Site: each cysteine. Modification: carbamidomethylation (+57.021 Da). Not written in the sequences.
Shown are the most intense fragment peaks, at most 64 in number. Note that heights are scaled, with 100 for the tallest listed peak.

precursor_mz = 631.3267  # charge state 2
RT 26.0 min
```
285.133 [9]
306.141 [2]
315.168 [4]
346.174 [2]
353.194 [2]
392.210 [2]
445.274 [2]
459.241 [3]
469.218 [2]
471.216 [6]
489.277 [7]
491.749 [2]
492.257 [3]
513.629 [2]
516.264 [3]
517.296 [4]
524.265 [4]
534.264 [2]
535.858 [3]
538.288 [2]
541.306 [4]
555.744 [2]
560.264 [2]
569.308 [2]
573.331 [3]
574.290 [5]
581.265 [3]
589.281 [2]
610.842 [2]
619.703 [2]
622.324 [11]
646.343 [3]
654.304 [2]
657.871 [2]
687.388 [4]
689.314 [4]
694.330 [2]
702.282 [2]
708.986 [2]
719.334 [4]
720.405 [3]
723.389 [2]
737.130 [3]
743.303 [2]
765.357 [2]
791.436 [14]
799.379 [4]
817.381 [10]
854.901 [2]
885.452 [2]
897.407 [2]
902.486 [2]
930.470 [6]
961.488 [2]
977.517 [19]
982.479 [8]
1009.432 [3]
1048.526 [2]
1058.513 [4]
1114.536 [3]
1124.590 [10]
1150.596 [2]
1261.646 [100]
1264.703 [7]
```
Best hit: HFWAFQLQGK, probability 99%
Mods: none
Chemical formula: C62H84N16O13
Calculated mass: 1260.6404 Da
Precursor error: -1.2 ppm
Matched intensity: 61%
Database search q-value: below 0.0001
From protein: 5-phosphohydroxy-L-lysine phospho-lyase (PHYKPL, Q8IUZ5)
Organism: Homo sapiens
Measured neutral mass: 1260.639 Da
Residues the ladder does not order: G9-K10
Fragment ions: 285.133 b2, 315.168 y3-NH3, 445.274 y4, 471.216 b3, 573.331 y5, 622.324 precursor-H2O^2, 689.314 b5, 720.405 y6, 791.436 y7, 799.379 b6-H2O, 817.381 b6, 930.470 b7, 977.517 y8, 1058.513 b8, 1124.590 y9, 1261.646 precursor

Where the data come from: Source species: Homo sapiens. Digestion enzyme: trypsin. Spectrometer: maXis.